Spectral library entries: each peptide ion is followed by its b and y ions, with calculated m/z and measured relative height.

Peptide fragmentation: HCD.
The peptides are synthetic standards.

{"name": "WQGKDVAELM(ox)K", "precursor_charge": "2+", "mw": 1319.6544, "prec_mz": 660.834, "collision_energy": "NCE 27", "data": [[147.113, 1652, "y1"], [294.148, 2561, "y2"], [315.145, 6187, "b2"], [372.167, 929, "b3"], [407.232, 2473, "y3"], [457.722, 304, "b8++"], [475.255, 138, "y8++"], [500.262, 598, "b4"], [503.766, 1237, "y9++"], [514.264, 587, "b9++"], [536.275, 1254, "y4"], [567.795, 2483, "y10++"], [587.782, 627, "b10++"], [607.312, 2012, "y5"], [615.289, 994, "b5"], [706.380, 1633, "y6"], [714.357, 875, "b6"], [785.394, 555, "b7"], [821.407, 2803, "y7"], [914.437, 1194, "b8"], [949.502, 742, "y8"], [1006.524, 10000, "y9"], [1027.521, 1066, "b9"], [1134.582, 476, "y10"], [1174.556, 628, "b10"]]}

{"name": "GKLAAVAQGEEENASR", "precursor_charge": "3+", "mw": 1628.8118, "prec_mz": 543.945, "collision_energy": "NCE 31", "data": [[175.119, 911, "y1"], [186.124, 1086, "b2"], [224.119, 215, "y4++"], [262.151, 1893, "y2"], [270.679, 106, "b6++"], [299.208, 401, "b3"], [306.197, 757, "b7++"], [333.188, 1995, "y3"], [370.245, 1147, "b4"], [398.737, 73, "b9++"], [441.282, 2554, "b5"], [447.231, 4946, "y4"], [510.223, 363, "y9++"], [540.350, 6626, "b6"], [545.742, 432, "y10++"], [576.274, 5684, "y5"], [611.388, 3352, "b7"], [705.316, 8325, "y6"], [739.446, 948, "b8"], [796.468, 818, "b9"], [834.359, 2271, "y7"], [891.380, 10000, "y8"], [925.510, 815, "b10"], [1019.439, 925, "y9"], [1054.553, 281, "b11"], [1090.476, 451, "y10"]]}

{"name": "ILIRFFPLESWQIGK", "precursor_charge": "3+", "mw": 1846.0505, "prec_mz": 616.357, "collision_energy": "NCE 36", "data": [[147.113, 1665, "y1"], [204.134, 3562, "y2"], [227.175, 1792, "b2"], [317.218, 3723, "y3"], [395.752, 900, "b6++"], [444.279, 1048, "b7++"], [445.277, 1637, "y4"], [496.361, 1744, "b4"], [631.356, 1674, "y5"], [643.429, 1753, "b5"], [718.388, 3477, "y6"], [790.497, 10000, "b6"], [810.948, 901, "y13++"], [847.431, 2830, "y7"], [867.490, 710, "y14++"], [887.550, 542, "b7"], [960.515, 950, "y8"], [1000.634, 1869, "b8"], [1057.568, 734, "y9"], [1129.677, 1033, "b9"], [1216.709, 250, "b10"]]}

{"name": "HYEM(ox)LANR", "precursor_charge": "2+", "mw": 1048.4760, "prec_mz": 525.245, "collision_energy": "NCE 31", "data": [[175.119, 1337, "y1"], [289.107, 55, "b4++"], [289.162, 420, "y2"], [301.130, 10000, "b2"], [310.663, 58, "y5++"], [345.649, 51, "b5++"], [360.199, 948, "y3"], [375.184, 30, "y6++"], [381.168, 89, "b6++"], [430.172, 848, "b3"], [456.716, 468, "y7++"], [473.283, 1118, "y4"], [577.208, 441, "b4"], [620.318, 1425, "y5"], [690.292, 392, "b5"], [749.361, 5474, "y6"], [761.329, 300, "b6"], [875.372, 223, "b7"], [912.424, 4900, "y7"]]}

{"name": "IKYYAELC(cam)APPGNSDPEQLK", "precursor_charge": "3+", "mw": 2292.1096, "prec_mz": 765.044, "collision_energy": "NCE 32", "data": [[147.113, 649, "y1"], [242.186, 353, "b2"], [260.197, 417, "y2"], [307.679, 118, "y5++"], [384.700, 70, "b6++"], [388.255, 288, "y3"], [405.250, 196, "b3"], [441.242, 62, "b7++"], [521.257, 111, "b8++"], [542.767, 1600, "y10++"], [591.293, 10000, "y11++"], [605.302, 67, "b10++"], [614.351, 4573, "y5"], [639.350, 309, "b5"], [729.378, 231, "y6"], [768.393, 791, "b6"], [816.410, 438, "y7"], [881.477, 731, "b7"], [930.453, 490, "y8"], [987.474, 1138, "y9"], [1041.507, 476, "b8"], [1084.527, 3628, "y10"], [1112.544, 1808, "b9"], [1181.580, 2281, "y11"], [1252.617, 226, "y12"]]}

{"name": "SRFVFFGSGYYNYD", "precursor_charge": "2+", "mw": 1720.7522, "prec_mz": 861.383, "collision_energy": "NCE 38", "data": [[134.045, 792, "y1"], [244.140, 2030, "b2"], [297.108, 6953, "y2"], [391.209, 2068, "b3"], [490.277, 2864, "b4"], [637.346, 5640, "b5"], [784.414, 2134, "b6"], [794.865, 812, "b13++"], [841.436, 2062, "b7"], [928.468, 1536, "b8"], [985.489, 10000, "b9"], [1148.552, 7686, "b10"], [1311.616, 1616, "b11"], [1425.659, 2466, "b12"]]}

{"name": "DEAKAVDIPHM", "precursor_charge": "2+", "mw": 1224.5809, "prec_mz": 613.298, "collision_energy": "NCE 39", "data": [[150.058, 321, "y1"], [245.077, 4316, "b2"], [287.117, 5117, "y2"], [316.114, 753, "b3"], [356.178, 51, "y6++"], [365.174, 158, "b7++"], [384.170, 10000, "y3"], [444.209, 405, "b4"], [455.744, 452, "y8++"], [491.263, 268, "y9++"], [497.254, 1237, "y4"], [515.246, 1310, "b5"], [538.772, 45, "b10++"], [612.281, 612, "y5"], [614.314, 820, "b6"], [711.349, 862, "y6"], [729.341, 1581, "b7"], [782.387, 1176, "y7"], [842.425, 982, "b8"], [910.482, 249, "y8"], [939.478, 76, "b9"], [981.519, 111, "y9"]]}

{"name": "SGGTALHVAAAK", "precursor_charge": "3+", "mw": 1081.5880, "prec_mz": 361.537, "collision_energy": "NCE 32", "data": [[145.061, 8477, "b2"], [145.097, 1360, "y3++"], [147.113, 7998, "y1"], [202.082, 1254, "b3"], [218.150, 5386, "y2"], [289.187, 3193, "y3"], [298.679, 6743, "y6++"], [303.130, 132, "b4"], [312.659, 167, "b7++"], [355.221, 2559, "y7++"], [360.224, 10000, "y4"], [374.167, 310, "b5"], [390.740, 2432, "y8++"], [441.264, 983, "y9++"], [459.293, 7847, "y5"], [469.775, 751, "y10++"], [498.285, 586, "y11++"], [596.352, 9185, "y6"], [624.310, 276, "b7"], [709.436, 3391, "y7"], [723.378, 291, "b8"], [780.473, 1869, "y8"], [794.416, 206, "b9"], [881.520, 132, "y9"]]}

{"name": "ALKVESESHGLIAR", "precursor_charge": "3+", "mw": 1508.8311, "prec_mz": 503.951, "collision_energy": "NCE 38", "data": [[175.119, 9165, "y1"], [185.128, 1124, "b2"], [246.156, 1774, "y2"], [313.223, 638, "b3"], [333.706, 2394, "y6++"], [359.240, 985, "y3"], [377.222, 1211, "y7++"], [412.292, 809, "b4"], [472.324, 1155, "y4"], [485.259, 2139, "y9++"], [529.346, 10000, "y5"], [549.781, 2242, "y10++"], [599.315, 2969, "y11++"], [663.362, 1384, "y12++"], [666.405, 2291, "y6"], [753.437, 3687, "y7"], [882.479, 773, "y8"], [969.511, 3213, "y9"], [1098.554, 1929, "y10"], [1197.622, 593, "y11"]]}